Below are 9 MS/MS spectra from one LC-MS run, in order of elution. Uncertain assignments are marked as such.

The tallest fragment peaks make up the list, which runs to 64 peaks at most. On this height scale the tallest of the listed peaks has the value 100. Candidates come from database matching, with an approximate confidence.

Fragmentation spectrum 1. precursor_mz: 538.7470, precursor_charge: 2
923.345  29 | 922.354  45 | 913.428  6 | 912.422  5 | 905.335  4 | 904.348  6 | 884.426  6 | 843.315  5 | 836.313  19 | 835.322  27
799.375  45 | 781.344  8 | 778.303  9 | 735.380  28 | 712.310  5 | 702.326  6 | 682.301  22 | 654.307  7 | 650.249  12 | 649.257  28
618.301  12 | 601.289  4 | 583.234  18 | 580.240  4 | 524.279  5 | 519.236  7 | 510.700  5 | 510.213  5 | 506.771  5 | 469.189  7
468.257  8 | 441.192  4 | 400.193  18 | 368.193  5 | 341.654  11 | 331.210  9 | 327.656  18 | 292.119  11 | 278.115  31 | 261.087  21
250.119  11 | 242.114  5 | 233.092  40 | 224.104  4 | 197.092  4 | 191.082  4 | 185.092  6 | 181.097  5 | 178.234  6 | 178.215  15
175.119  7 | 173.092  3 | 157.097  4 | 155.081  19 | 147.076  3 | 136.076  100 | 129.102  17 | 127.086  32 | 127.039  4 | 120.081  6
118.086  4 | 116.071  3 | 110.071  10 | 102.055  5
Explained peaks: imm H 110.07; y1 118.09; imm Y 136.08; a2 250.12; b2-NH3 261.09; b2 278.12; y7-CH4SO++ 368.19; y7++ 400.19; y4 468.26; internal PSM(ox)H 469.19; internal PSM(ox)HN 583.23; b6-CH4SO 682.30; y6 702.33; y7-CH4SO 735.38; y7 799.38; b7-NH3 843.32; y8 913.43
Proposed peptide: YNPSM(ox)HNVV [good]

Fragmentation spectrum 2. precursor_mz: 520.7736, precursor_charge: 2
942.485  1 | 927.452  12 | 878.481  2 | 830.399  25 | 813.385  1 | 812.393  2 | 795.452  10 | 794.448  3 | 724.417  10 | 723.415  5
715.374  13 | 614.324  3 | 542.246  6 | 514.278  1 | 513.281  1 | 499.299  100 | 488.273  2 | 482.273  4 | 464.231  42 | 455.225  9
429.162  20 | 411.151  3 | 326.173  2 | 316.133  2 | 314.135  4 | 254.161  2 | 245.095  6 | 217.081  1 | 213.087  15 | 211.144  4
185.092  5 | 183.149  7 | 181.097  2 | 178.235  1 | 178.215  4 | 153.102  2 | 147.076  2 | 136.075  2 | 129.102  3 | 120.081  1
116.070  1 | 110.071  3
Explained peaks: y1 147.08; a2 183.15; internal PD-CO 185.09; b2 211.14; internal PD 213.09; internal DT 217.08; internal PR 254.16; internal PDT 314.14; b3 326.17; internal PDTD 429.16; y8-H2O++ 455.23; y8++ 464.23; y4-NH3 482.27; y4 499.30; b5 542.25; y5 614.32; y6 715.37; y7-H2O 812.39; y7 830.40; y8 927.45
Proposed peptide: LPDTDPRVQ [firm]

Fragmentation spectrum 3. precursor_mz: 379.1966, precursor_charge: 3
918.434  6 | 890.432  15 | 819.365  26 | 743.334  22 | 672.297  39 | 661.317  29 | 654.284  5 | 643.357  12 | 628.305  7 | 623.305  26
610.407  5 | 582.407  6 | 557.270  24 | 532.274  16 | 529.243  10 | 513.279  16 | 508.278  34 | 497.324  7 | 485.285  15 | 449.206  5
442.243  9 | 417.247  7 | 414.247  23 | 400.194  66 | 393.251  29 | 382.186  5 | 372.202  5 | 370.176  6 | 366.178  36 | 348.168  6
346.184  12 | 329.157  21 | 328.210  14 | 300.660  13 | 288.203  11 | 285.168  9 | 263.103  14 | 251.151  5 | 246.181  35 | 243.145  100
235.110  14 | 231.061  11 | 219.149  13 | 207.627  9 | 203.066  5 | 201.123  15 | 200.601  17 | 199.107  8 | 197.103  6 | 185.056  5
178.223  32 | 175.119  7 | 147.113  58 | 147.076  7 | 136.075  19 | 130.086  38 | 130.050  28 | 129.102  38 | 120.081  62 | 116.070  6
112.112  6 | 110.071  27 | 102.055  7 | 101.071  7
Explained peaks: a2 101.07; imm F 120.08; y1-H2O 129.10; y1-NH3 130.09; y1 147.11; b4++ 200.60; y2 246.18; b3 285.17; internal GRD 329.16; a4 372.20; b4-H2O 382.19; y3 393.25; b4 400.19; internal GRDL 442.24; a5 485.29; y4 508.28; b5 513.28; y5 623.31; b6 628.31; b7 743.33
Proposed peptide: AGRDLDDFVK [firm]

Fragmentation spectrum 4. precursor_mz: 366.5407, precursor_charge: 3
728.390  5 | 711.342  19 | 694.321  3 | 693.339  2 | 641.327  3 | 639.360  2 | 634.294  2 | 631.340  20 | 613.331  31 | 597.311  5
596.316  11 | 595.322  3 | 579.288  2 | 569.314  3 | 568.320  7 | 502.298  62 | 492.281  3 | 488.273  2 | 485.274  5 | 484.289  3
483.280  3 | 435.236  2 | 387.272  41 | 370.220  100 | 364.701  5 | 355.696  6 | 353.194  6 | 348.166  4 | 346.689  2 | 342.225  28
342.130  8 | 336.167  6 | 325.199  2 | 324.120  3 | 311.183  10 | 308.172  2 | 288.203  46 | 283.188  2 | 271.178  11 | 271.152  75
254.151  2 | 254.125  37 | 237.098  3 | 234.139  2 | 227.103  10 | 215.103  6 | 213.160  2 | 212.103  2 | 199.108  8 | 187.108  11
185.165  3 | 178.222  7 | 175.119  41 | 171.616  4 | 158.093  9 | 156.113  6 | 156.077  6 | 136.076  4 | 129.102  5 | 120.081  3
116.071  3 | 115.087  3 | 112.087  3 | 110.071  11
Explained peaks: imm R-NH3 112.09; y1-NH3 158.09; y1 175.12; internal VL-CO 185.17; internal DV-CO 187.11; internal PE-CO 199.11; internal VL 213.16; internal DV 215.10; internal PE 227.10; b4++ 234.14; b2-NH3 254.13; b2 271.15; y2-NH3 271.18; y2 288.20; internal PED-H2O 324.12; internal PED 342.13; a3 342.23; b3-NH3 353.19; y6-H2O++ 355.70; y6++ 364.70; b3 370.22; y3 387.27; y8-H2O++ 483.28; y4-H2O 484.29; y4-NH3 485.27; y8++ 492.28; y4 502.30; a5 568.32; b5-NH3 579.29; b5 596.32; y5-H2O 613.33; y5 631.34; b6-H2O 693.34; b6-NH3 694.32; b6 711.34; y6 728.39
Proposed peptide: NRVPEDVLR [firm]

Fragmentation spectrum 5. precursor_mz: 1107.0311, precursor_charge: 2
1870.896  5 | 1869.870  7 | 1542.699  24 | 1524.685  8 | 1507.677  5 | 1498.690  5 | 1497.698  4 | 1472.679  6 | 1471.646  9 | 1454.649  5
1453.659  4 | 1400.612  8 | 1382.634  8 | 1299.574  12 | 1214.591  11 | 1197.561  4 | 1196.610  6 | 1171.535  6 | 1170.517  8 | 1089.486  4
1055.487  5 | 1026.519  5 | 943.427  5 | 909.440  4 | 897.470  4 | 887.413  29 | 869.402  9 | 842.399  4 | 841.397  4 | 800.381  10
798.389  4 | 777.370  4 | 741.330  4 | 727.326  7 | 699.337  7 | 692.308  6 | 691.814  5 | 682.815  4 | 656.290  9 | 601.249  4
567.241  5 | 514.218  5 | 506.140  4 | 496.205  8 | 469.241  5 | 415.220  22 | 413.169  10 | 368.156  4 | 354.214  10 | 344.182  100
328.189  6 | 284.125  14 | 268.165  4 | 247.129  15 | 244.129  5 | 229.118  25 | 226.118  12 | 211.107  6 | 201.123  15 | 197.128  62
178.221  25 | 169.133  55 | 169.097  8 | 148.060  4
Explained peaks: y1 148.06; a2 201.12; b2-H2O 211.11; internal TAA-H2O 226.12; b2 229.12; internal TAA 244.13; y2 247.13; internal APV 268.17; internal PAD 284.13; b3 328.19; y3 344.18; internal PQK 354.21; internal PADE 413.17; y4 415.22; internal PQKD 469.24; internal PADET 514.22; b8 897.47; y18++ 943.43; b9 1026.52; b11-NH3 1197.56; b11 1214.59; b14 1497.70; b14 isotope 1498.69; b18 1869.87
Proposed peptide: EVVPQKDTETSPADETAAPVE [firm]

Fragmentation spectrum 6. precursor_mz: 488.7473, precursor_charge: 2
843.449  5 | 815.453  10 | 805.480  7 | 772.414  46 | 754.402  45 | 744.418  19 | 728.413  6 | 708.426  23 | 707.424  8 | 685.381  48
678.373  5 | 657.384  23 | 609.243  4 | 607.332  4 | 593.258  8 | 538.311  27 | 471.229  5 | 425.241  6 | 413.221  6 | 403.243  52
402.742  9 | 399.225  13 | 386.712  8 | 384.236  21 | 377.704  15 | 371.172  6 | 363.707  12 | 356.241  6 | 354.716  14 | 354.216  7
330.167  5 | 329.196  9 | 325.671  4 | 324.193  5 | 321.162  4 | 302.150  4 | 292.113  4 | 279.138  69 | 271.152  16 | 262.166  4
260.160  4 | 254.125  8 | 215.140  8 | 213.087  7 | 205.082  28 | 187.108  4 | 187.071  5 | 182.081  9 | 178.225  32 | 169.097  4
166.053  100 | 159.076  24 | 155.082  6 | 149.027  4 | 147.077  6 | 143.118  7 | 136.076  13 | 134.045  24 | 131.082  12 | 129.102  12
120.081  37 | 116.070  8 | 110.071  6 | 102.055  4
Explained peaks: imm F 120.08; y1 134.05; y2-H2O 187.07; y2 205.08; b2-NH3 254.13; b2 271.15; y3 292.11; internal PGF 302.15; a3 356.24; b7-H2O++ 377.70; b3 384.24; b7++ 386.71; b8-H2O++ 413.22; b5 538.31; y6 593.26; a6 657.38; b6 685.38; a7 744.42; b7-H2O 754.40; b7 772.41; a8 815.45; b8 843.45
Proposed peptide: NRLPGFSAD [good]

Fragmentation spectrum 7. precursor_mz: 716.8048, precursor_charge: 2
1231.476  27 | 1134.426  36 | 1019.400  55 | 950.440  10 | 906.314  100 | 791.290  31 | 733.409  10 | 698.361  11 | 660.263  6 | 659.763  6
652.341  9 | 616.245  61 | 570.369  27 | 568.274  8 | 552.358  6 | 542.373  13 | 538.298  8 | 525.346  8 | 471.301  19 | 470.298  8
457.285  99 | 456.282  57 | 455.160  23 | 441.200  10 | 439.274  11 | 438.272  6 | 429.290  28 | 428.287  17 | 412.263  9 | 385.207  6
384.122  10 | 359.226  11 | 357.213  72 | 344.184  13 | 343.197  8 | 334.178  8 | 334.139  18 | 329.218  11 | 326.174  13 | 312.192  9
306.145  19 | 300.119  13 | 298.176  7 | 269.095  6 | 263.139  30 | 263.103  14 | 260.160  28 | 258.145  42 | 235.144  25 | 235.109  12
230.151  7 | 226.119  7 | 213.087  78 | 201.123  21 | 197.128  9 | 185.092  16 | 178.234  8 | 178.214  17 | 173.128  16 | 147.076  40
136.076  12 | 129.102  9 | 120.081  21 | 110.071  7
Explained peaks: none
Proposed peptide: unassigned

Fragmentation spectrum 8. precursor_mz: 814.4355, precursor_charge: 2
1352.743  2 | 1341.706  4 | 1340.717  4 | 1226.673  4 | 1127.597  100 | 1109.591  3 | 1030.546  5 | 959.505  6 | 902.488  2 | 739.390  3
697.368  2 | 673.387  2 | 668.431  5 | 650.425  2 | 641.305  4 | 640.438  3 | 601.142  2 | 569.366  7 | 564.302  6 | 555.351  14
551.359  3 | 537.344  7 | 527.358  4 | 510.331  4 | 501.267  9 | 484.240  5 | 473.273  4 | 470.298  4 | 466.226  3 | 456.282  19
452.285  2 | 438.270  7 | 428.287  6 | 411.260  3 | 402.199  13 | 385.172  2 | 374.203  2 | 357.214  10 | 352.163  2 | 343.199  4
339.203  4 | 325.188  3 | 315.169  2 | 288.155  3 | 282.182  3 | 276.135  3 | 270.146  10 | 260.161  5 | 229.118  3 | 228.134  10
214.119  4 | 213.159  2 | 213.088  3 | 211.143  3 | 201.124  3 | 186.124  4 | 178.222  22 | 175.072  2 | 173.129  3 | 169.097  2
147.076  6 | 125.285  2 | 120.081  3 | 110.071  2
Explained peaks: a2 147.08; internal PA 169.10; internal SI-CO 173.13; b2 175.07; internal NV-CO 186.12; internal SI 201.12; internal NV 214.12; internal IN 228.13; a3 260.16; b3-H2O 270.15; y2 276.14; b3 288.16; internal SIN 315.17; internal VPAG 325.19; a4 374.20; b4-NH3 385.17; b4 402.20; a5 473.27; b5-NH3 484.24; b5 501.27; y11++ 564.30; y6 673.39; y8 902.49; y9 959.51; y10 1030.55; y11-H2O 1109.59; y11 1127.60; y12 1226.67; y13 1340.72; b14 1352.74
Proposed peptide: SSINVPAGTQAGRIWA [firm]

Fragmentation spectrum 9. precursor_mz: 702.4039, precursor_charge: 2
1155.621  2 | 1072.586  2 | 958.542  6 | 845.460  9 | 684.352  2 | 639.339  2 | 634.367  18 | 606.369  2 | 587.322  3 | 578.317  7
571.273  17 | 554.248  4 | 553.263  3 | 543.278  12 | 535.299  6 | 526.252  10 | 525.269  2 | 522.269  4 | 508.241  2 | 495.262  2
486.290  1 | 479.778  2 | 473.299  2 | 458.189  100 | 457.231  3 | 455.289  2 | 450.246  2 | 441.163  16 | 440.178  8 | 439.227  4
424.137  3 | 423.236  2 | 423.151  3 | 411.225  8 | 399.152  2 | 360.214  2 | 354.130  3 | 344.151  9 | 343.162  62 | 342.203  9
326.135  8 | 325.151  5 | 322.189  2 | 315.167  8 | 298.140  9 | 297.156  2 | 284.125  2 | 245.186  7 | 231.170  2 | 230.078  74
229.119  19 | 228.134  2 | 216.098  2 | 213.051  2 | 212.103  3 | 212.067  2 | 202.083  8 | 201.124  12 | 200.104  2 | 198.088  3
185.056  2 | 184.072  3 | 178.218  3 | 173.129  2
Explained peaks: y2 231.17; b3 322.19; b9++ 423.24; b10++ 479.78; b6 535.30; b12-H2O++ 578.32; b12++ 587.32; a7 606.37; b7 634.37; b9 845.46; b10 958.54; b11 1072.59; b12-H2O 1155.62
Proposed peptide: IAHGGVVPNINTVL [good]

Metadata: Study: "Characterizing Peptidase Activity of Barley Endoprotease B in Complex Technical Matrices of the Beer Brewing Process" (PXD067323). Organisms in this study: Hordeum vulgare subsp. vulgare and Komagataella phaffii. Peptides analyzed as is, no protease digest. How were the spectra acquired? On Orbitrap Fusion Lumos, using HCD.